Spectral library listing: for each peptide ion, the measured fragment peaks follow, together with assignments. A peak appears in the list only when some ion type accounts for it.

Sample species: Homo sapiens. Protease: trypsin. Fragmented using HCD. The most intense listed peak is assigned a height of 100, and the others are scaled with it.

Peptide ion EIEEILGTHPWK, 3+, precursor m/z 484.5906
110.073 25 immonium H
129.103 11 y1-H2O
130.087 8 y1-NH3
147.114 16 y1
199.182 12 IL-CO internal
215.140 100 a2
225.124 34 b2-H2O
227.177 8 IL internal
235.119 9 HP internal
241.083 14 EE-H2O internal
243.135 23 b2
256.145 9 PW-CO internal
259.094 46 EE internal
284.140 12 PW internal
296.138 11 GTH internal
326.172 8 y5-NH3++
333.195 15 y2
354.168 33 b3-H2O
372.179 10 b3
430.247 80 y3
725.378 100 y6
838.465 39 y7
Posterior probability: 99%

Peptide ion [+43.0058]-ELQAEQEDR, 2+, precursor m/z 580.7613
101.071 18 immonium Q
102.055 26 immonium E
145.061 24 a1
173.055 84 b1
175.119 46 y1
201.086 5 AE internal
242.150 28 LQ internal
286.139 19 b2
290.146 8 y2
414.197 5 b3
419.188 10 y3
429.189 11 y7-H2O++
530.220 7 y4-NH3
547.245 21 y4
676.287 21 y5
747.326 100 y6
858.358 22 y7-NH3
875.382 28 y7
988.469 10 y8
Posterior probability: 99%

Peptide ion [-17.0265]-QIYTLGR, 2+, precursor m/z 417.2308
136.076 100 immonium Y
158.093 10 y1-NH3
175.120 23 y1
197.129 31 a2
215.115 12 y2-NH3
232.141 59 y2
237.124 18 YT-CO internal
247.109 13 YT-H2O internal
265.120 10 YT internal
296.166 4 y5-H2O++
345.226 63 y3
388.189 5 b3
446.274 65 y4
471.227 14 b4-H2O
489.236 5 b4
591.326 15 y5-H2O
609.339 18 y5
Posterior probability: 99%